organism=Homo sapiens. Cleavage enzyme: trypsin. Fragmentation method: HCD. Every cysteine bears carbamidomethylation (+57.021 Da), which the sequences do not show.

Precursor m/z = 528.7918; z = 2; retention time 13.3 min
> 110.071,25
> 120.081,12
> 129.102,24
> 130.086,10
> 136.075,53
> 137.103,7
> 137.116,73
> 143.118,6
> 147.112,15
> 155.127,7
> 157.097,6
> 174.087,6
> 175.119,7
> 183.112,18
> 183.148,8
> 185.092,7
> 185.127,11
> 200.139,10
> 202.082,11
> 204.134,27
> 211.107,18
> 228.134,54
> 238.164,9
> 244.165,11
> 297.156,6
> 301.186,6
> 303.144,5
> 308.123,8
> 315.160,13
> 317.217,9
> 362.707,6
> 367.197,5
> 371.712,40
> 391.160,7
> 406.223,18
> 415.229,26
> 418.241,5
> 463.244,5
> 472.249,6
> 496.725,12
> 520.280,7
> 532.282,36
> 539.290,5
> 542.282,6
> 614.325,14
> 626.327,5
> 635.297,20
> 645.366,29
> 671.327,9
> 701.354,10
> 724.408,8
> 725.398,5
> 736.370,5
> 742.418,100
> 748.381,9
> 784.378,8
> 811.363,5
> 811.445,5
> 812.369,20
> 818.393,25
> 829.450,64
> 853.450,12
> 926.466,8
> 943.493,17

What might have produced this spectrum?
LNSPIGRDGK
Estimated confidence: very strong
Other candidates: nothing close

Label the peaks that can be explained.
- y1-H2O, 129.102
- y1-NH3, 130.086
- y1, 147.112
- internal-SP-CO, 157.097
- internal-NS-CO, 174.087
- internal-SP, 185.092
- a2, 200.139
- internal-NS, 202.082
- y2, 204.134
- b2-NH3, 211.107
- b2, 228.134
- b3-H2O, 297.156
- y7-H2O^2, 362.707
- y7^2, 371.712
- y8-H2O^2, 406.223
- y8^2, 415.229
- y9-H2O^2, 463.244
- y9^2, 472.249
- precursor-NH3^2, 520.280
- y5, 532.282
- internal-PIGRD, 539.290
- y6, 645.366
- y7-H2O, 724.408
- y7-NH3, 725.398
- y7, 742.418
- y8-H2O, 811.445
- y8, 829.450
- b8, 853.450
- y9-NH3, 926.466
- y9, 943.493